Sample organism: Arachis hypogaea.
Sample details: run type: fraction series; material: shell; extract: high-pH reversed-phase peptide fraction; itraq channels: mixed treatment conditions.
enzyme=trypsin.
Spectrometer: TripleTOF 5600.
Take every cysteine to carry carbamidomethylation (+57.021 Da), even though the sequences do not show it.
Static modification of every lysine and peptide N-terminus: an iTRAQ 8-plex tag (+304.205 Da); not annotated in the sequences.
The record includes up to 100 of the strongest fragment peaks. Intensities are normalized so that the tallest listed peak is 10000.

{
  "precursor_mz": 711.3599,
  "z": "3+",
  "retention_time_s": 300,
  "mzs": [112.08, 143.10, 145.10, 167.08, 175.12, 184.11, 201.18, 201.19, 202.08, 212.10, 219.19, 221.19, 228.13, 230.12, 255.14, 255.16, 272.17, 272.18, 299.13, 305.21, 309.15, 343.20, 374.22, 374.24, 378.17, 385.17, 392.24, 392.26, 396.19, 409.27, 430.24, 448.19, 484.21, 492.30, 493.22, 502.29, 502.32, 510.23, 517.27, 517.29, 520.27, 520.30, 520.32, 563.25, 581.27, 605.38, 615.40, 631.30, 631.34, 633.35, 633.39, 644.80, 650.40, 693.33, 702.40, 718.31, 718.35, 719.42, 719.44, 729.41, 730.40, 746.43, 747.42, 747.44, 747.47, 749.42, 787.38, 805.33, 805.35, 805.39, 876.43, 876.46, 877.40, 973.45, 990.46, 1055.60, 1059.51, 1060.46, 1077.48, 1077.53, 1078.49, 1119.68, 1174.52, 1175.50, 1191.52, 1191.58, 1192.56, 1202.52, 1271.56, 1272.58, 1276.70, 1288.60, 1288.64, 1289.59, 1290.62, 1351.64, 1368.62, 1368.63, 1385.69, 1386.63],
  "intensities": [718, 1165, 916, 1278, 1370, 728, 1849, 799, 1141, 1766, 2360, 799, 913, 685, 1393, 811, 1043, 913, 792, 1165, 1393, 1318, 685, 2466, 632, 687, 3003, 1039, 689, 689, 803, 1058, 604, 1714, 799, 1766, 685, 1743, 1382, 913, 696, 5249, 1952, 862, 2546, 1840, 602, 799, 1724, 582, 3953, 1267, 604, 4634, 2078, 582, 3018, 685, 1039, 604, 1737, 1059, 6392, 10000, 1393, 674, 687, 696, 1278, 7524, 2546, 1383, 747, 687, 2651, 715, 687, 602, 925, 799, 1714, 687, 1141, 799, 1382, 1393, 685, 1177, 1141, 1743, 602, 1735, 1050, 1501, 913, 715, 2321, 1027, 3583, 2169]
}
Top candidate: SQLNPPNSNASSNSSAPR
P(correct): 0.99
Modifications: only the fixed ones
Monoisotopic mass: 2131.0561 Da
Precursor mass error: +0.8 ppm
Observed mass: 2131.058 Da
Order not shown by the fragments: none
Peak annotations:
ion	m/z
y1	175.12
y2	272.17
y3	343.20
y4	430.24
y5	517.27
y6	631.30
y7	718.35
y8	805.39
y9	876.43
y10	990.46
y11	1077.48
y12	1191.52
y13	1288.60
y13²⁺	644.80
y14²⁺	693.33
b1	392.24
b2	520.30
b3	633.39
b4	747.44
b7	1055.60
y2-NH3	255.14
y8-H2O	787.38
y10-NH3	973.45
y11-NH3	1060.46
y12-NH3	1174.52
y13-NH3	1271.56
y14-NH3	1368.62
b2-H2O	502.29
b4-H2O	729.41
b4-NH3	730.40
a2	492.30
a3	605.38
a4	719.44
internal NP	212.10
internal LN	228.13
internal NPP	309.15
internal PNSNA	484.21
internal PPNSN	510.23
internal PPNSNA	581.27